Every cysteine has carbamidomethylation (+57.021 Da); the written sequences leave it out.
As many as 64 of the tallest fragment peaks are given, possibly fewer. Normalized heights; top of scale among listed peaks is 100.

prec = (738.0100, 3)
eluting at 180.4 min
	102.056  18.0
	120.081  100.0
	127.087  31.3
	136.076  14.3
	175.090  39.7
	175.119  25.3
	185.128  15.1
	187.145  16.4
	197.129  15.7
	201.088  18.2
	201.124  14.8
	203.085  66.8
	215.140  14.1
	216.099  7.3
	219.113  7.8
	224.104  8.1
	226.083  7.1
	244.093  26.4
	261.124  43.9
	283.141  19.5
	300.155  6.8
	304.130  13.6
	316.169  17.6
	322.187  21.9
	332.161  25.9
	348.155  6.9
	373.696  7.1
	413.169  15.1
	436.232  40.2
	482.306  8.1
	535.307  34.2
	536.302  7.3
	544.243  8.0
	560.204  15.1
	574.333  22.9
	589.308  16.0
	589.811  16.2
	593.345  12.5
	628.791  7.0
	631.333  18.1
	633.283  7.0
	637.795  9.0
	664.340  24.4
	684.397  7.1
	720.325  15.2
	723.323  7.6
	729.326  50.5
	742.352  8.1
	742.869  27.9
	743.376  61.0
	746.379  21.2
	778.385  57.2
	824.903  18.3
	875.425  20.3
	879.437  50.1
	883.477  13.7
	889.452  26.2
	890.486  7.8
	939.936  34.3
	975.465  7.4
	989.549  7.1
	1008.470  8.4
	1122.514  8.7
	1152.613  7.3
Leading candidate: AMLSGPGQFAENETNEVNFR via the M+1 peak (confidence 90%)
Modified residues: none; Molecular formula: C94H143N27O33S; Share of listed intensity explained: 41%; Protein: Elongin-C (ELOC, Q15369); Location: 44-63; Organism: Homo sapiens; Order not shown by the fragments: A1-M2, S4-Q8, F9-E11
Labelled peaks:
	102.056  18.0 = imm. E
	120.081  100.0 = imm. F
	127.087  31.3 = ?
	136.076  14.3 = ?
	175.090  39.7 = a2+
	175.119  25.3 = y1+
	185.128  15.1 = ?
	187.145  16.4 = ?
	197.129  15.7 = ?
	201.088  18.2 = ?
	201.124  14.8 = ?
	203.085  66.8 = b2+
	215.140  14.1 = ?
	216.099  7.3 = ?
	219.113  7.8 = ?
	224.104  8.1 = ?
	226.083  7.1 = ?
	244.093  26.4 = ?
	261.124  43.9 = ?
	283.141  19.5 = internal PGQ
	300.155  6.8 = ?
	304.130  13.6 = ?
	316.169  17.6 = b3+
	322.187  21.9 = y2+
	332.161  25.9 = ?
	348.155  6.9 = internal FAE
	373.696  7.1 = ?
	413.169  15.1 = ?
	436.232  40.2 = y3+
	482.306  8.1 = ?
	535.307  34.2 = y4+
	536.302  7.3 = ?
	544.243  8.0 = ?
	560.204  15.1 = ?
	574.333  22.9 = ?
	589.308  16.0 = ?
	589.811  16.2 = ?
	593.345  12.5 = ?
	628.791  7.0 = ?
	631.333  18.1 = ?
	633.283  7.0 = ?
	637.795  9.0 = ?
	664.340  24.4 = y5+
	684.397  7.1 = ?
	720.325  15.2 = ?
	723.323  7.6 = ?
	729.326  50.5 = ?
	742.352  8.1 = b8+
	742.869  27.9 = ?
	743.376  61.0 = ?
	746.379  21.2 = ?
	778.385  57.2 = y6+
	824.903  18.3 = ?
	875.425  20.3 = ?
	879.437  50.1 = y7+
	883.477  13.7 = ?
	889.452  26.2 = ?
	890.486  7.8 = ?
	939.936  34.3 = ?
	975.465  7.4 = ?
	989.549  7.1 = ?
	1008.470  8.4 = y8+
	1122.514  8.7 = y9+
	1152.613  7.3 = ?

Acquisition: In terms of species, the sample is from Homo sapiens. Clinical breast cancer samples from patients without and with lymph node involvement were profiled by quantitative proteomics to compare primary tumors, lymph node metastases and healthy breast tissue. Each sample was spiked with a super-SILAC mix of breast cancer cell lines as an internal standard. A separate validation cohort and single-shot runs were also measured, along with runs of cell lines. The proteins underwent trypsin digestion. Precursor fragmentation: HCD.